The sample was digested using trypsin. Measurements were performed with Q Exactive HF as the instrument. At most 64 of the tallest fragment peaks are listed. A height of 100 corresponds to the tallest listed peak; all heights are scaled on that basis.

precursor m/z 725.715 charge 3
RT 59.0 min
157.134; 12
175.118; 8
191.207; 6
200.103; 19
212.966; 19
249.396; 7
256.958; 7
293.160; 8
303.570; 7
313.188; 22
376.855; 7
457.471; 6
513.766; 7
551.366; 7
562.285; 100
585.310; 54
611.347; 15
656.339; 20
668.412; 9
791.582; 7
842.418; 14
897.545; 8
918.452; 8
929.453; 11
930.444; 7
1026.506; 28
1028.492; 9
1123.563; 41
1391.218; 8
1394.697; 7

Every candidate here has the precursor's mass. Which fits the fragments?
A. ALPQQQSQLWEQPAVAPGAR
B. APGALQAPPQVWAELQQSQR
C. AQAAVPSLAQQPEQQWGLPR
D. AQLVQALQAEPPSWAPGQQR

D, AQLVQALQAEPPSWAPGQQR. For the b and y ions, the match counts are 1 for A, 1 for B, 2 for C and 13 for D.

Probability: 99%
Identified fragments:
175.118: y1
200.103: b2
293.160: y5++
313.188: b3
513.766: y9++
562.285: y10++
585.310: y5
611.347: b6
656.339: y6
842.418: y7
929.453: y8
1026.506: y9
1123.563: y10